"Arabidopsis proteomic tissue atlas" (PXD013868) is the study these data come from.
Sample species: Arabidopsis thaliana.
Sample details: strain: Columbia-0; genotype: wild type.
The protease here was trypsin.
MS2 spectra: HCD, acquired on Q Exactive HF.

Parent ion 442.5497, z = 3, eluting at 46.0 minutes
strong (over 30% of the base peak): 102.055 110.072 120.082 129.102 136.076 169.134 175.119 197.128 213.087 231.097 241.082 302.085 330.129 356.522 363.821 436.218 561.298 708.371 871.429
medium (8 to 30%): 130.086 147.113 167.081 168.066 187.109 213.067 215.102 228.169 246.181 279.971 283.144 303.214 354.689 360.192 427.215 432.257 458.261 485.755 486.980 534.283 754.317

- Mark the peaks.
  175.119: y1, 303.214: y2, 432.257: y3, 561.298: y4, 708.371: y5, 354.689: y5^2, 871.429: y6, 436.218: y6^2, 485.755: y7^2, 534.283: y8^2, 356.522: y8^3, 427.215: y6-H2O^2, 241.082: b2-H2O, 102.055: a1, 231.097: a2, 169.134: internal PV-CO, 197.128: internal PV, 360.192: internal PVY, 120.082: immonium F, 136.076: immonium Y

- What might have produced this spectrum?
  EEPVYFEEKR (confident, 99%)